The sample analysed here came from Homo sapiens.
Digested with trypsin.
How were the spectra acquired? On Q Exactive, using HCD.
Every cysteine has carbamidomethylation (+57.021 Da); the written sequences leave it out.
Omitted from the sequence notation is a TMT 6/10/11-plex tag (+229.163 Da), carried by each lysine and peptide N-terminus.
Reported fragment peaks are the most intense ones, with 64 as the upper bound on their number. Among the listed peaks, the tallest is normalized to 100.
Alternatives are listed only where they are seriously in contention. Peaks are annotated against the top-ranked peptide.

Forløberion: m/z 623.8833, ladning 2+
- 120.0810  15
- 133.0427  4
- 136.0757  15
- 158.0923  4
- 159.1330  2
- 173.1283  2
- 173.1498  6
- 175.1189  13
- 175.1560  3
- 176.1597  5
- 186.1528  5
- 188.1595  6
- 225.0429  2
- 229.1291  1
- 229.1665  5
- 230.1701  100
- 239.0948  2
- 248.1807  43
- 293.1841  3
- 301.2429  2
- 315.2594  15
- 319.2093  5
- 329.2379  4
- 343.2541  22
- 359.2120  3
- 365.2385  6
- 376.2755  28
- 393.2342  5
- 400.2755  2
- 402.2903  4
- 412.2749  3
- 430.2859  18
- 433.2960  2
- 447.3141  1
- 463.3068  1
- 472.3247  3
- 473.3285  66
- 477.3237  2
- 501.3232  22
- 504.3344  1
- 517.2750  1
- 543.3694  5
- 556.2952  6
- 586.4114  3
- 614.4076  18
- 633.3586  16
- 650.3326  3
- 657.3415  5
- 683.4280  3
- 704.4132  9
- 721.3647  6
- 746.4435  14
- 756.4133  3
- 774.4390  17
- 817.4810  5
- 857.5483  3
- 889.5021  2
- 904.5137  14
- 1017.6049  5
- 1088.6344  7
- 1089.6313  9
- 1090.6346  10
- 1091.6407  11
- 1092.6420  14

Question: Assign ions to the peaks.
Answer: {"C(cam) immonium": 133.04, "intact tag": 230.17, "a1": 315.26, "b1": 343.25, "y1": 376.28, "a2": 402.29, "b2-H2O": 412.27, "b2": 430.29, "y2": 473.33, "b3": 501.32, "a4": 586.41, "b4": 614.41, "y3": 633.36, "y4": 746.44, "b5": 774.44, "y5": 817.48, "y6": 904.51}

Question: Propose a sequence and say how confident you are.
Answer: LSALCPK
Probability: 99%

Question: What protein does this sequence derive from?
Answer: MORC family CW-type zinc finger protein 3 (MORC3, Q14149), residues 11 to 17.

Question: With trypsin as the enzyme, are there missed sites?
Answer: Missed sites: 0.